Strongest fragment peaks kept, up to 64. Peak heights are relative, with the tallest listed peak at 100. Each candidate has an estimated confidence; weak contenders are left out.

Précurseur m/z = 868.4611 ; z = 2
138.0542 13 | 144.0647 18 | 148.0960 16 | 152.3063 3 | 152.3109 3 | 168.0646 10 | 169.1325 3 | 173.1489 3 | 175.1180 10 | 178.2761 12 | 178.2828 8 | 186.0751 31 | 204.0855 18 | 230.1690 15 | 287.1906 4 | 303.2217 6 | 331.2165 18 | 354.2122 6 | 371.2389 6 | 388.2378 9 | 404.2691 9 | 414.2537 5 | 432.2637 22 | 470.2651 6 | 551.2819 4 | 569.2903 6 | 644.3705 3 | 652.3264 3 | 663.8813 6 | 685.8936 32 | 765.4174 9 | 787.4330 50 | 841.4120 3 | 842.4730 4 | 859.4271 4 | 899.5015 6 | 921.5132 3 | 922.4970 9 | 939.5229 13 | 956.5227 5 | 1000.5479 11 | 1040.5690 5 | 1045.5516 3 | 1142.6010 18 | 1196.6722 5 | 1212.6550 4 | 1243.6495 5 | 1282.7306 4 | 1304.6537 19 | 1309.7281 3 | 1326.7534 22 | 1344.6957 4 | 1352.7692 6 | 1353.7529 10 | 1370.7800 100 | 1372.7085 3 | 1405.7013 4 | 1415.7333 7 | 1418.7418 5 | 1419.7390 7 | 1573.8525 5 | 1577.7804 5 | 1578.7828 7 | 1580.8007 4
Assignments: {"175.1180": "y1", "371.2389": "y3", "644.3705": "y6", "842.4730": "y8", "939.5229": "y9", "470.2651": "y9++", "1040.5690": "y10", "331.2165": "b1", "432.2637": "b2", "899.5015": "b7", "1000.5479": "b8", "1196.6722": "b10", "354.2122": "y3-NH3", "921.5132": "y9-H2O", "922.4970": "y9-NH3", "414.2537": "b2-H2O", "303.2217": "a1", "404.2691": "a2", "138.0542": "HexNAc fragment oxonium", "144.0647": "HexNAc fragment oxonium", "168.0646": "HexNAc-2H2O oxonium", "186.0751": "HexNAc-H2O oxonium", "204.0855": "HexNAc oxonium", "685.8936": "Y0++", "787.4330": "Y1++", "1370.7800": "Y0", "1573.8525": "Y1", "569.2903": "PPTTAT internal", "230.1690": "tag ion"}
Peptide matches:
1. [+229.1629]-TTPPTTATPVR and O-linked sugar of composition HexNAc1Hex1 (+365.132 Da), position not fixed by the fragments	very likely
Precursor neutral mass: 1734.908 Da

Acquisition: Species in the dataset: Canis lupus familiaris and Angiostrongylus vasorum. Sample details: material: serum; health: healthy; tmt channels: Angiostrongylus vasorum ESP-treated and PBS control, 5 dogs each; extract: post-polymer N-terminal peptides (TAILS). Protease: trypsin. Measured on Orbitrap Fusion Lumos (HCD).